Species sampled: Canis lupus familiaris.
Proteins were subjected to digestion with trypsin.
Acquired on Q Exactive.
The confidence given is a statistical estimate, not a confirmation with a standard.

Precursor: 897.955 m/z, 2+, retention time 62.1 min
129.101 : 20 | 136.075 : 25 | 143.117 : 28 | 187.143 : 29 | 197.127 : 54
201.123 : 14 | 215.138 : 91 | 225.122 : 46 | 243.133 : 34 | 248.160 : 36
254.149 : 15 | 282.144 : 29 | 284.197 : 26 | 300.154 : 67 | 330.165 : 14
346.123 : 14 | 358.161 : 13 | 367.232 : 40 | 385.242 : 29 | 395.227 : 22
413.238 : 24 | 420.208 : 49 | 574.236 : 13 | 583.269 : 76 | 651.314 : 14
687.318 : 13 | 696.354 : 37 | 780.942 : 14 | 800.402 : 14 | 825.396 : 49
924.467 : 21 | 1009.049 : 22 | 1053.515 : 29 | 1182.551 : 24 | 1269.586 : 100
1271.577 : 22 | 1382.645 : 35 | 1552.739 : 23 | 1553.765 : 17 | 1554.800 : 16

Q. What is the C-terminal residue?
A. Lysine (K)

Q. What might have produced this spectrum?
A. EIGLLSEEVELYGDTK (confident, 99%)

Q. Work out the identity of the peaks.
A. 248.160: y2; 420.208: y4; 583.269: y5; 696.354: y6; 825.396: y7; 924.467: y8; 1053.515: y9; 1182.551: y10; 1269.586: y11; 243.133: b2; 300.154: b3; 413.238: b4; 129.101: y1-H2O; 225.122: b2-H2O; 282.144: b3-H2O; 395.227: b4-H2O; 215.138: a2; 385.242: a4; 201.123: int. LS; 284.197: int. IGL; 330.165: int. LSE; 346.123: int. SEE; 358.161: int. EEV; 136.075: imm. Y

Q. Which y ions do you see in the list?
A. y2, y4, y5, y6, y7, y8, y9, y10 and y11.

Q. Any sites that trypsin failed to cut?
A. Missed sites: 0.

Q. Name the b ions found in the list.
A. b2, b3 and b4.

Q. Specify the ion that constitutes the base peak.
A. The peak at m/z 1269.586 belongs to y11, i.e. the last 11 residues (SEEVELYGDTK), charge 1+.